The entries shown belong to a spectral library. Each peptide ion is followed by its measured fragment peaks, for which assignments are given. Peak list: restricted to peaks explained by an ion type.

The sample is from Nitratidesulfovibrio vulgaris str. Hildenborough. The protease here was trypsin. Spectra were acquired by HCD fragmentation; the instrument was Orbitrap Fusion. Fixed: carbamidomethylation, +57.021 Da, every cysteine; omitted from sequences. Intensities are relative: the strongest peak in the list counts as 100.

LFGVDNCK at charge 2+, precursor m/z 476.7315
120.081 88 F immonium
129.103 18 y1-H2O
233.166 100 a2
304.164 17 int. FGV
307.145 40 y2
536.217 40 y4
692.306 90 y6
839.374 38 y7
How sure: 98%

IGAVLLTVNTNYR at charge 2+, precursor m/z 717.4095
171.114 20 b2
228.135 16 int. GAV
242.151 49 b3
313.224 36 a4
341.219 20 b4
766.388 41 y6
867.433 100 y7
980.521 98 y8
1093.603 96 y9
How sure: 99%

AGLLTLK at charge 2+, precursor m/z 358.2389
101.071 7 a2
101.108 5 K immonium
129.067 12 b2
129.103 60 y1-H2O
130.087 37 y1-NH3
147.113 100 y1
260.198 40 y2
310.213 11 int. LLT-H2O
328.225 5 int. LLT
361.246 32 y3
385.246 7 int. GLLT
474.331 31 y4
587.417 7 y5
644.436 21 y6
How sure: 99%

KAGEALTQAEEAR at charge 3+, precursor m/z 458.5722
101.071 17 Q immonium
102.056 6 E immonium
175.120 34 y1
201.088 16 int. EA
212.104 6 int. TQ-H2O
229.130 5 y2-NH3
230.115 12 int. TQ
246.157 38 y2
258.110 13 int. AGE
327.187 11 b7-H2O++
343.168 10 y6-H2O++
375.200 33 y3
486.232 12 y4-H2O
504.244 44 y4
542.332 10 a6
570.326 35 b6
575.281 100 y5
653.366 12 b7-H2O
671.378 6 b7
686.313 31 y6-NH3
703.341 28 y6
799.435 5 b8
804.389 12 y7
How sure: 99%